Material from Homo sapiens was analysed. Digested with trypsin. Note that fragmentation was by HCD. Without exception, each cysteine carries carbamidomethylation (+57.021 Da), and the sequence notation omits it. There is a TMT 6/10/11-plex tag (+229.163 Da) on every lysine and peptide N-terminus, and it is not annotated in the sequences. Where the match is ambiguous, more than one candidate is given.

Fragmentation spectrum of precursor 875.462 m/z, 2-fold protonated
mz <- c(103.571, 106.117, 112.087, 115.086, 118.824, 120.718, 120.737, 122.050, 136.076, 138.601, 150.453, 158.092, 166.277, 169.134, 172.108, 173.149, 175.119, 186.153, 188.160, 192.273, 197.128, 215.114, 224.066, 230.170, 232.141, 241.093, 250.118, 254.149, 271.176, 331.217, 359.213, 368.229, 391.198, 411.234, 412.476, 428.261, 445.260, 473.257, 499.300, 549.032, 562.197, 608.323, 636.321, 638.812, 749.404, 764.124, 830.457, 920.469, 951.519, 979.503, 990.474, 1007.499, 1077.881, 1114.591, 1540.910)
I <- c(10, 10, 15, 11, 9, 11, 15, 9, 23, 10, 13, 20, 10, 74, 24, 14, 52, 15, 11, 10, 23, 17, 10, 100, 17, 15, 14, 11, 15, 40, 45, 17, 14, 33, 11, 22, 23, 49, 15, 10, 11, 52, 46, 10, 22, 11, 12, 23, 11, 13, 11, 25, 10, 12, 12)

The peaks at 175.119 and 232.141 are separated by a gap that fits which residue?
The spacing comes out at 57.022. That corresponds to glycine (G), residue mass 57.021.

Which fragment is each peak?
175.119 is y1+ +R; 232.141 is y2+ +G; 428.261 is y4+ +PV; 499.300 is y5+ +A; 830.457 is y8+ +SLM; 359.213 is b1+ +E; 473.257 is b2+ +N; 636.321 is b3+ +Y; 749.404 is b4+ +L; 920.469 is b6+ +GN; 1007.499 is b7+ +S; 158.092 is y1-NH3+; 215.114 is y2-NH3+; 411.234 is y4-NH3+; 990.474 is b7-NH3+; 331.217 is a1+; 445.260 is a2+; 608.323 is a3+; 979.503 is a7+; 169.134 is internal-PV-CO; 197.128 is internal-PV; 254.149 is internal-PVG; 391.198 is internal-NYL; 112.087 is immonium R-NH3; 136.076 is immonium Y; 230.170 is cleaved tag

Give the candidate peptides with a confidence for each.
ENYLGNSLMAPVGR
Est. probability: 99%

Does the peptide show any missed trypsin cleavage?
Count: 0.

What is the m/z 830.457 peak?
At m/z 830.457 the ion is y8+, which denotes the last 8 residues (SLMAPVGR), charge 1+.

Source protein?
Multiple myeloma tumor-associated protein 2 (MMTAG2, Q9BU76), residues 28 to 41.

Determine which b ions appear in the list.
b1, b2, b3, b4, b6 and b7.